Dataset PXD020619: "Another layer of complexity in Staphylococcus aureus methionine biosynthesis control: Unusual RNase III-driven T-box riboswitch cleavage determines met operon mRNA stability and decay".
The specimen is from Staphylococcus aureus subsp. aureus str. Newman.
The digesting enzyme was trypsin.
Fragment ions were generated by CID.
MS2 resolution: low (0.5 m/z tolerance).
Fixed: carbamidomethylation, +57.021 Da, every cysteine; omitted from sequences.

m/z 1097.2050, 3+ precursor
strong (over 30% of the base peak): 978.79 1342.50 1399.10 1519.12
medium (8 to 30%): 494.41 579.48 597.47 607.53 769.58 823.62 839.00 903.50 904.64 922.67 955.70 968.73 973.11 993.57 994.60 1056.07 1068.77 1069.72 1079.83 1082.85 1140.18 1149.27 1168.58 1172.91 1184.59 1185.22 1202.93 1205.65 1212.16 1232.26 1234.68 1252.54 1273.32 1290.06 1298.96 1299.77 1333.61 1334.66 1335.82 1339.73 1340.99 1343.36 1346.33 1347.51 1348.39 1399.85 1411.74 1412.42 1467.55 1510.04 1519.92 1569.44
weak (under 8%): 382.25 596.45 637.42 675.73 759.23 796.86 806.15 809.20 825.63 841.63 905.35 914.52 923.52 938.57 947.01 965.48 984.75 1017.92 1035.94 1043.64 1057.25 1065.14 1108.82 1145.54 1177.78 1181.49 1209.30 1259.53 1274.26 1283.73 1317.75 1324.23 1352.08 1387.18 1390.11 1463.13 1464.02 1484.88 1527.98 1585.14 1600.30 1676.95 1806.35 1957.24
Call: SGLVHISEVADNYVENVEEHLSVGDEVDVK[+8.0142]
Reliability: 0.99
Error: +1.6 ppm | Explained intensity: 50% | Bonds covered: 17 of 29 | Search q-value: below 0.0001 | Observed mass: 3288.593 Da | Residues the ladder does not order: S1-V4, N12-V14, N16-E18, E19-H20, S22-V23, G24-D25, V27-D28, V29-K30
Peak annotations: 494.41 [b5], 579.48 [y5-H2O or a6], 597.47 [y5], 607.53 [b6], 769.58 [y7], 823.62 [b8], 839.00 [y15 2+], 903.50 [y16 2+], 922.67 [b9], 923.52 [b9 M+1], 938.57 [y9-NH3], 955.70 [y9], 978.79 [b18 2+], 993.57 [b10], 1068.77 [y10], 1082.85 [y19-H2O 2+], 1108.82 [b11], 1140.18 [y20-H2O 2+], 1149.27 [y20 2+], 1184.59 [y21 2+], 1202.93 [b22-H2O 2+], 1205.65 [y11 or b12-NH3], 1290.06 [b24 2+ or y23-H2O 2+], 1298.96 [y23 2+], 1317.75 [y12-NH3], 1342.50 [y24 2+], 1347.51 [b25 2+], 1399.10 [y25 2+], 1411.74 [b26 2+], 1467.55 [y26 2+], 1484.88 [b14], 1510.04 [b28-H2O 2+], 1519.12 [b28 2+], 1676.95 [y15]